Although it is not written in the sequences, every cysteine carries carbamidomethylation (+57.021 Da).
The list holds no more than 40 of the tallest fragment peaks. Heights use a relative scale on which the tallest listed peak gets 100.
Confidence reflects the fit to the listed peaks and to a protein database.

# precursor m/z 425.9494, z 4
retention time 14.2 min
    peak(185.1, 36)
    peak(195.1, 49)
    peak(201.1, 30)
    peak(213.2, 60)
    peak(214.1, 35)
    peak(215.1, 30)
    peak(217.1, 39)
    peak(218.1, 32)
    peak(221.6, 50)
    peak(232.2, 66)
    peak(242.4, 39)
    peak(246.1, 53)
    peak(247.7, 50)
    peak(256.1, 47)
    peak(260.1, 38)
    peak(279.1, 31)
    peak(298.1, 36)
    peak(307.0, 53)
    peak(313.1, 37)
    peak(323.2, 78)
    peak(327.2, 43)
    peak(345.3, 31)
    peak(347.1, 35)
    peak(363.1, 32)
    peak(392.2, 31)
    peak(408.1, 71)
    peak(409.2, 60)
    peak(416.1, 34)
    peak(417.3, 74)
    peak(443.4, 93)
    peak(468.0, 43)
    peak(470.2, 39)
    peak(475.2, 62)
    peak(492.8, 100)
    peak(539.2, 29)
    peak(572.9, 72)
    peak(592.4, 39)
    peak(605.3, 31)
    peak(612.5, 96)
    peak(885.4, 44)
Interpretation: GHQFSCVCLHGDRK, probability 99%
Mods: only the fixed ones
Share of listed intensity explained: 31%
Cleavages seen: 7 of 13
Species: Mus musculus
Order taken from the database: G1-H2, C8-H10, G11-K14
Fragment ions: 475.2 [y4], 885.4 [y7], 443.4 [y7^2], 492.8 [y8^2], 572.9 [y9^2], 195.1 [b2], 323.2 [b3], 470.2 [b4], 279.1 [b5^2], 539.2 [b5-H2O]

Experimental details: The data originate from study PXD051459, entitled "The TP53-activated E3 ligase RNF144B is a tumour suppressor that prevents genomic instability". Organism: Mus musculus. Conditions of this sample: material: oncogene-expressing (E1A, HRas G12V) mouse embryonic fibroblasts; genotype: control shRNA (Renilla); medium: DMEM with 10% FBS. Enzyme: trypsin. Fragmentation was carried out by HCD, with Orbitrap Eclipse as the instrument. Fragment m/z values are accurate only to about 0.5.